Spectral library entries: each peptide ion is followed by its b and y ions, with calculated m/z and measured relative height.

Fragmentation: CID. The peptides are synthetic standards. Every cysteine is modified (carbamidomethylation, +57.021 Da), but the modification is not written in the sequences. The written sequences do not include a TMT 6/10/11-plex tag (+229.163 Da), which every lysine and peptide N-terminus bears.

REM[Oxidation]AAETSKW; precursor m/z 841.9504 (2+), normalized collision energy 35
386.271	27	b1
515.314	18	b2
562.355	18	y2
649.387	27	y3
662.349	6	b3
733.386	39	b4
739.906	70	b9^2
750.435	100	y4
804.424	12	b5
879.477	12	y5
933.466	48	b6
950.514	12	y6
1021.552	18	y7
1034.514	6	b7
1121.546	6	b8
1168.587	12	y8
1297.630	12	y9

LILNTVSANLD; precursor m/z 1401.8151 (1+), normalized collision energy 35
456.338	20	b2
569.422	30	b3
683.465	45	b4
719.357	2	y7
784.513	48	b5
883.581	71	b6
946.484	5	y9
970.613	46	b7
1041.651	38	b8
1059.568	2	y10
1155.693	87	b9
1268.778	100	b10

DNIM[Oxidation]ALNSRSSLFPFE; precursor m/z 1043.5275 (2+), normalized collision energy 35
295.129	2	y2
345.197	47	b1
392.182	25	y3
459.240	13	b2
539.250	9	y4
572.324	17	b3
630.832	2	b9^2
674.348	2	b10^2
717.864	10	b11^2
719.360	10	b4
739.366	1	y6
774.406	29	b12^2
790.397	10	b5
826.398	2	y7
847.940	100	b13^2
871.433	1	y15^2
896.467	12	b14^2
903.481	10	b6
970.001	60	b15^2
982.499	8	y8
1017.524	9	b7
1069.531	12	y9
1104.556	2	b8
1183.574	16	y10
1260.657	2	b9
1296.658	13	y11
1347.689	1	b10
1367.695	17	y12
1434.721	1	b11
1514.731	9	y13
1547.805	10	b12
1627.815	3	y14
1694.873	28	b13
1741.858	13	y15

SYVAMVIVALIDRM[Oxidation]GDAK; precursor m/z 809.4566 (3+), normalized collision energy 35
376.276	6	y1
447.313	65	y2
461.753	18	y6^2
480.266	6	b2
579.334	6	b3
619.361	6	y4
650.371	6	b4
717.403	6	y11^2
766.397	24	y5
773.945	35	y12^2
781.412	29	b5
830.987	6	b13^2
880.480	6	b6
924.518	6	y15^2
990.528	100	b16^2
993.564	6	b7
1092.632	6	b8
1504.865	12	b12

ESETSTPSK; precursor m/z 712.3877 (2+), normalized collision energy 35
331.208	12	y4^2
359.213	25	b1
376.276	22	y1
425.248	2	y6^2
446.245	13	b2
463.308	6	y2
489.769	3	y7^2
560.361	100	y3
575.287	43	b3
661.408	27	y4
676.335	33	b4
748.440	27	y5
763.367	23	b5
849.488	47	y6
864.415	51	b6
961.468	2	b7
978.531	12	y7
1048.500	11	b8
1065.562	33	y8

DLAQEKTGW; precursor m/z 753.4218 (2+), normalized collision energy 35
345.197	69	b1
458.281	41	b2
489.266	1	y6^2
529.318	41	b3
572.342	77	b6^2
581.327	3	y8^2
622.866	48	b7^2
651.377	100	b8^2
657.377	40	b4
720.424	64	y4
786.419	49	b5
849.467	29	y5
977.525	32	y6
1048.562	55	y7
1143.677	4	b6
1161.646	51	y8
1301.747	1	b8

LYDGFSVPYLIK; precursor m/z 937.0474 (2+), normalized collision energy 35
343.254	9	b1
376.276	20	y1
489.360	12	y2
506.318	8	b2
602.444	10	y3
621.345	71	b3
678.366	7	b4
765.507	3	y4
825.434	18	b5
862.560	100	y5
912.466	27	b6
961.628	8	y6
1011.535	39	b7
1048.660	15	y7
1195.729	3	y8
1252.750	49	y9
1271.651	6	b9
1367.777	8	y10
1384.735	7	b10
1497.819	7	b11
1530.841	8	y11

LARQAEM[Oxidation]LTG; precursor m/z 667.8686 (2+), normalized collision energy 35
449.769	29	b6^2
523.287	57	b7^2
566.249	29	y5
579.829	57	b8^2
630.353	100	b9^2

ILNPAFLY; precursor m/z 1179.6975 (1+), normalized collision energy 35
343.254	3	b1
456.338	11	b2
570.381	42	b3
610.324	4	y5
667.434	5	b4
738.471	23	b5
885.540	74	b6
998.624	100	b7

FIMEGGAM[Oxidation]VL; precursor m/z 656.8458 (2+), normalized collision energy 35
231.170	20	y2
378.206	20	y3
490.323	20	b2
506.264	13	y5
563.286	33	y6
621.363	27	b3
692.328	20	y7
750.406	33	b4
807.427	7	b5
823.369	20	y8
864.449	13	b6
935.486	47	b7
936.453	20	y9
1082.521	100	b8

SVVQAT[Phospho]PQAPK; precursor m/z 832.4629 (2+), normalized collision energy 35
317.202	2	b1
376.276	5	y1
416.271	6	b2
473.328	33	y2
515.339	6	b3
544.366	9	y3
575.297	1	y8^2
643.398	8	b4
672.424	1	y4
674.365	1	y10^2
714.435	7	b5
769.477	100	y5
895.449	2	b6
1021.528	2	y7
1120.560	6	b8
1191.597	13	b9
1248.655	2	y9

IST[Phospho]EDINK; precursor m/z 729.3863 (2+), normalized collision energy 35
343.254	25	b1
359.718	1	y4^2
376.276	22	y1
424.240	2	y5^2
430.286	15	b2
490.319	23	y2
514.747	15	y6^2
558.263	3	y7^2
603.403	100	y3
611.300	5	b3
718.430	26	y4
740.343	8	b4
847.472	99	y5
855.370	57	b5
968.454	17	b6
1028.486	3	y6
1082.497	10	b7
1115.518	11	y7

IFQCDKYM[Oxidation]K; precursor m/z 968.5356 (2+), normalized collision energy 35
343.254	8	b1
376.276	10	y1
490.323	23	b2
522.320	13	y4^2
523.311	4	y2
618.381	8	b3
659.849	3	y6^2
686.374	8	y3
723.878	3	y7^2
778.412	2	b4
780.901	3	b8^2
797.412	20	y8^2
893.439	100	b5
1043.632	53	y4
1158.659	7	y5
1250.697	9	b6
1318.690	7	y6
1413.760	12	b7
1446.749	10	y7
1560.796	8	b8
1593.817	17	y8